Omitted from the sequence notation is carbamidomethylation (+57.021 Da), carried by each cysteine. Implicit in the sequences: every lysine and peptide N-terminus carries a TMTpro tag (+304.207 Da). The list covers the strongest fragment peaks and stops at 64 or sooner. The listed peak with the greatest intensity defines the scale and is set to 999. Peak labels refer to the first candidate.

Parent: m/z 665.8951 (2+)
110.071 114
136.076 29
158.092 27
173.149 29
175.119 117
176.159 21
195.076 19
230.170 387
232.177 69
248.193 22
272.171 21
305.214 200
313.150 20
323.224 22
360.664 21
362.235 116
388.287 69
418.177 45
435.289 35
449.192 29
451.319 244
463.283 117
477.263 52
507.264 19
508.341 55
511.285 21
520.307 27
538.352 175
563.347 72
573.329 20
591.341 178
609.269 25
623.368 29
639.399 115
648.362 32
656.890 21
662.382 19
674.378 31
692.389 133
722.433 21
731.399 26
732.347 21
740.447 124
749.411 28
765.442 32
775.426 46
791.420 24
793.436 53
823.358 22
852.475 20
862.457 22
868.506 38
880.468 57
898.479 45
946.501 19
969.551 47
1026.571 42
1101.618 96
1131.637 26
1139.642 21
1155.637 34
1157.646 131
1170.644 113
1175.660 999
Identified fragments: y1 = 451.32, whole tag = 305.21, b4 = 591.34, y2 = 538.35, b5 = 692.39, y4 = 740.45, b2 = 463.28, y3 = 639.40, a4 = 563.35, b7 = 880.47, b6 = 793.44, b6-H2O = 775.43, y6 = 868.51, a2 = 435.29, a6 = 765.44, b5-H2O = 674.38, b3 = 520.31, b7-H2O = 862.46, y4-H2O = 722.43, precursor-H2O++ = 656.89, b4-H2O = 573.33, a7 = 852.48
Ranked matches: {"SAGATTSK": "near certain"}
Chemical formula: C44[13C]14H101N11[15N]4O19; Calculated mass: 1329.7749 Da; Error: +0.5 ppm; Intensity explained: 36%; Backbone bonds with an ion: 6 of 7; Measured neutral mass: 1329.776 Da; Residues the ladder does not order: S1-A2

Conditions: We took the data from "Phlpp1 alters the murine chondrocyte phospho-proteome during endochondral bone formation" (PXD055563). Taxon: Mus musculus. Conditions of this sample: material: chondrocytes; extract: total protein (unenriched); fraction: 06. Protein cleavage by trypsin. Instrument of acquisition: Orbitrap Fusion Lumos.